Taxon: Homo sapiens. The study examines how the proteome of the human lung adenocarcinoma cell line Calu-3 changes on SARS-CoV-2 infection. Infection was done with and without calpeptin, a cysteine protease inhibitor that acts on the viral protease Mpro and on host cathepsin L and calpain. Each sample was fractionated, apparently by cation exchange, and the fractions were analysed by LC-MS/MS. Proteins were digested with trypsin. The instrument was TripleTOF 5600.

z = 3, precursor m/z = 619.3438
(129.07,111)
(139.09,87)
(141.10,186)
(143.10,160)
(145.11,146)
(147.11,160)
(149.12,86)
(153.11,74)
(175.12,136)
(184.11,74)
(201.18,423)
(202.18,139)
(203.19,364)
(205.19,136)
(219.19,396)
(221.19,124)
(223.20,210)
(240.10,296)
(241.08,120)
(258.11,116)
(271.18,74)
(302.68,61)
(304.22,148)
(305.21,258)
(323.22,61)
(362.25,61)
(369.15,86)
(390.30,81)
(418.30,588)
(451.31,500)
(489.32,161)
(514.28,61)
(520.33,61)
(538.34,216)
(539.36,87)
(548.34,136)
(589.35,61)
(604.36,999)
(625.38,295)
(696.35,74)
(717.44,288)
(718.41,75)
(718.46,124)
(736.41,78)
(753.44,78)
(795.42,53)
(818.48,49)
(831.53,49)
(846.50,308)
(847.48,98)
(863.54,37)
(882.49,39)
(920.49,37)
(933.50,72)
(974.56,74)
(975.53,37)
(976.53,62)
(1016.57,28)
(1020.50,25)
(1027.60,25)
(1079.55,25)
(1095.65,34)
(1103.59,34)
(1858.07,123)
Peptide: [+304.2054]-LADLEQEQSSK[+304.2054] 99%
PTMs: an iTRAQ 8-plex tag on the N-terminus and an iTRAQ 8-plex tag on K11 | Elemental formula: C65[13C]14H134N20[15N]2O28 | Error: -2.8 ppm | Share of listed intensity explained: 43% | Taxon: Homo sapiens | Order not fixed by the main ion series: none
Peak annotations: [(305.21, "whole tag"), (390.30, "a1+"), (418.30, "b1+"), (451.31, "y1+"), (489.32, "b2+"), (520.33, "y2-H2O+"), (538.34, "y2+"), (604.36, "b3+"), (625.38, "y3+"), (717.44, "b4+"), (736.41, "y4-NH3+"), (753.44, "y4+"), (846.50, "b5+"), (882.49, "y5+"), (974.56, "b6+"), (1103.59, "b7+")]